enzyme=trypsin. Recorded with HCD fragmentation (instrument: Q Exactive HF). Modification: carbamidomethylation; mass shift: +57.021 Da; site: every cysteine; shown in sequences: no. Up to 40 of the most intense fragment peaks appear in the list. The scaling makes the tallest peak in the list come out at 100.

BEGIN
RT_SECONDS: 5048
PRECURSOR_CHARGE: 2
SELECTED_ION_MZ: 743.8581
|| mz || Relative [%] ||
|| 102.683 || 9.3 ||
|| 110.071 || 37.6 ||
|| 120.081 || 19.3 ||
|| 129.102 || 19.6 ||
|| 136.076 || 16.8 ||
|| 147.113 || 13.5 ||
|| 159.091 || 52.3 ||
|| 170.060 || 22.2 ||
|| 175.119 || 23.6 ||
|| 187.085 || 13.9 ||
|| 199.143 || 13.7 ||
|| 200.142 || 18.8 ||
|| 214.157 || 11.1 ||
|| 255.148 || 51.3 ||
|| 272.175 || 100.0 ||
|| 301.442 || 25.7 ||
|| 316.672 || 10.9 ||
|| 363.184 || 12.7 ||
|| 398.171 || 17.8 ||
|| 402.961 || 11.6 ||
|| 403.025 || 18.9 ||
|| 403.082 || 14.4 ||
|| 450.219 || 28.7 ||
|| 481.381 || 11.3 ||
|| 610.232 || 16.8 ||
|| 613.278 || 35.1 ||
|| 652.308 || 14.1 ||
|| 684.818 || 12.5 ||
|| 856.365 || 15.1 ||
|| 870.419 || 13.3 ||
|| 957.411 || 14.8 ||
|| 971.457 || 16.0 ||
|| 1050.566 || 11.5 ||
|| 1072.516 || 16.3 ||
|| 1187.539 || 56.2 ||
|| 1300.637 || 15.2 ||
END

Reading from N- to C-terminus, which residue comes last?
That is lysine (K).

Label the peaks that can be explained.
y1-H2O (129.102), immonium Y (136.076), y1 (147.113), immonium W (159.091), a2 (272.175), y3 (363.184), y4 (450.219), y5 (613.278), y8 (870.419), y9 (971.457), y10 (1072.516), y11 (1187.539), y12 (1300.637)

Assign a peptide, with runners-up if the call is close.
{"WIDTTSGIYSSEK": "almost certain, 99%"}

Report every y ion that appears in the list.
y1, y3, y4, y5, y8, y9, y10, y11 and y12.

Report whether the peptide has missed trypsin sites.
Missed cleavages: none.